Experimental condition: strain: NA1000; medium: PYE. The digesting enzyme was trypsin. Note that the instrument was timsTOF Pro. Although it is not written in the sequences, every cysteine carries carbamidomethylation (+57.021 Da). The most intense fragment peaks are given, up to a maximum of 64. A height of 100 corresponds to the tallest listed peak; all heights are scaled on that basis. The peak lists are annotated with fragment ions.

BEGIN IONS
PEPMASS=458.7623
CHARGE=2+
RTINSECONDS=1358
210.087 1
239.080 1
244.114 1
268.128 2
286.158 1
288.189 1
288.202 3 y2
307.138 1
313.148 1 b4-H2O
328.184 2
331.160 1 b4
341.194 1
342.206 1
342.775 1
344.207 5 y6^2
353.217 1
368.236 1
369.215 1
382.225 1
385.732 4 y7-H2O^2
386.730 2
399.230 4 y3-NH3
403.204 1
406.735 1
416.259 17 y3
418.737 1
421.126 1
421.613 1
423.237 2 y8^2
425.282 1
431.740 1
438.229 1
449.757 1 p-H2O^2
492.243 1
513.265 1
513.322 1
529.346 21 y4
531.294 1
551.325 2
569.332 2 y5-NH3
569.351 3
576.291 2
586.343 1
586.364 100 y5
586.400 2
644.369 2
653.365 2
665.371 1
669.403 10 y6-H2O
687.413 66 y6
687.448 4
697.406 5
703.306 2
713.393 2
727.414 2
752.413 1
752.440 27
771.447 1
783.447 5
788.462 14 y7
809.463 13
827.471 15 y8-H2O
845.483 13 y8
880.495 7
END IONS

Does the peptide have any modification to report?
No modification to report.

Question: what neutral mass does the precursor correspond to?
The expression (m/z − 1.00728) × 2 evaluates to 915.510 Da.

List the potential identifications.
AGTTGLQIR (0.99)